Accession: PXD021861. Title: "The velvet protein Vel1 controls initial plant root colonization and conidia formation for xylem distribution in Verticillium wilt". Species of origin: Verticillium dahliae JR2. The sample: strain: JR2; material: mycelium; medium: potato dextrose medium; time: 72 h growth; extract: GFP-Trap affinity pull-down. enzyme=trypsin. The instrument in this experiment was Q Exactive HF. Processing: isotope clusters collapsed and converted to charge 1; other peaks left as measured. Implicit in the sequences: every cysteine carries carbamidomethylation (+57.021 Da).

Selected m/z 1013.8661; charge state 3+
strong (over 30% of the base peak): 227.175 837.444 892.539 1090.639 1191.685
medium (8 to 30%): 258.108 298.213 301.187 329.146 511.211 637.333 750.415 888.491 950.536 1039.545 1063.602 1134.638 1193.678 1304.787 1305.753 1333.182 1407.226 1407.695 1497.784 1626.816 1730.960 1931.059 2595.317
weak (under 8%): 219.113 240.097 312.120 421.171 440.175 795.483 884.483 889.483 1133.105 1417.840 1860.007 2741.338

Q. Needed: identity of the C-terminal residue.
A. Lysine [K].

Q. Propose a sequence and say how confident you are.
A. ILAFSDEWFAEAQNLITPTPPIRQPGK
Estimated probability: 0.99

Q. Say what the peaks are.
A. 301.19 (y3), 795.48 (y7), 892.54 (y8), 1090.64 (y10), 1191.69 (y11), 1304.79 (y12), 1417.84 (y13), 1860.01 (y17), 1931.06 (y18), 2595.32 (y23), 1407.23 (y25++), 227.18 (b2), 298.21 (b3), 219.11 (int AF), 329.15 (int EAQ), 421.17 (int AFSD)

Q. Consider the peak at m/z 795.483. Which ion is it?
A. At m/z 795.483: y7, corresponding to the last 7 residues (PIRQPGK), charge 1+.

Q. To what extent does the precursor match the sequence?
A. We calculate m/z 1013.8695, so the error is -3.3 ppm.

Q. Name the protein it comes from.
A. allantoicase (VDGE_03910, A0A444S0W1), residues 50 to 76; the same sequence is also encoded elsewhere (other genes: 1).